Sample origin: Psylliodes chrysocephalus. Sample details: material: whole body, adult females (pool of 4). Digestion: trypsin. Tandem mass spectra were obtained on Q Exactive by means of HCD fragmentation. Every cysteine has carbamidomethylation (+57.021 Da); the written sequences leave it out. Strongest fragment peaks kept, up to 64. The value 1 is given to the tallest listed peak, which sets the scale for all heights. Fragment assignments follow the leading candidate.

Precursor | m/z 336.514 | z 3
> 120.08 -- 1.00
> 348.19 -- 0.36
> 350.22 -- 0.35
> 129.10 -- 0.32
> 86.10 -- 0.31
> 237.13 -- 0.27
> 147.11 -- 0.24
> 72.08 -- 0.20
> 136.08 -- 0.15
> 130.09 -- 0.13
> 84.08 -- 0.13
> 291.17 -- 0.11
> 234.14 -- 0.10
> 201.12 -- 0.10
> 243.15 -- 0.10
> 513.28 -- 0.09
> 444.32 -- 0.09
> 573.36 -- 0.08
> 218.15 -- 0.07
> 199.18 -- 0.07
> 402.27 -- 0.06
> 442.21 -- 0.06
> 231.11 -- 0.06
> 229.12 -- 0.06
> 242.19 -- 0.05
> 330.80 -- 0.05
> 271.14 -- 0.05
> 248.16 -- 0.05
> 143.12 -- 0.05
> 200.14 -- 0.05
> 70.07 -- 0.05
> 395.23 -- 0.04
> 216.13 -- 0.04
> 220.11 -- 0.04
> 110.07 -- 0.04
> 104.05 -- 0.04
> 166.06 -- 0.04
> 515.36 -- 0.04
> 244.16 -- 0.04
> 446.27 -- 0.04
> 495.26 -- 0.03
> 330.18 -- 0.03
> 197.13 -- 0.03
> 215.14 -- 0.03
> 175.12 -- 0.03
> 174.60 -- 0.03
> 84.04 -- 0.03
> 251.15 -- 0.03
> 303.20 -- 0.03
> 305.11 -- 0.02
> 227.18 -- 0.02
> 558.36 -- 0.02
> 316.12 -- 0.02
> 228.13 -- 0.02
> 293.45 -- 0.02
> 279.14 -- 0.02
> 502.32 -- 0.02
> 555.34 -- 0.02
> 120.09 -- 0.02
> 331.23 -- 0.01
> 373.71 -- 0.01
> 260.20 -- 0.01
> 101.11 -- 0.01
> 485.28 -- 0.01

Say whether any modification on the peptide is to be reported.
Nope.

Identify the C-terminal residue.
Lysine, symbol K.

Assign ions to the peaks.
y1 +K 147.11 | y2 +S 234.14 | y3 +G 291.17 | y4 +G 348.19 | y4(2+) 174.60 | y5 +F 495.26 | b2 +VH 237.13 | b3 +I 350.22 | b4 +Y 513.28 | y1-H2O 129.10 | y1-NH3 130.09 | y2-H2O 216.13 | y4-H2O 330.18 | a4 485.28 | int(HI) 251.15 | Imm-V 72.08 | Imm-K-NH3 84.08 | Imm-L/I 86.10 | Imm-K 101.11 | Imm-H 110.07 | Imm-F 120.08 | Imm-Y 136.08

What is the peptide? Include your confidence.
VHIYFGGSK - almost certain

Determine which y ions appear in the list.
y1, y2, y3, y4 and y5.

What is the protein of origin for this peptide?
Thioredoxin domain-containing protein 17 (PSYICH_LOCUS2497, A0A9P0CIR8), residues 27 to 35.

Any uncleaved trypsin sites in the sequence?
Count: 0.

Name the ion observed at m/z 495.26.
The ion y5 accounts for m/z 495.26: the last 5 residues (FGGSK), charge 1+.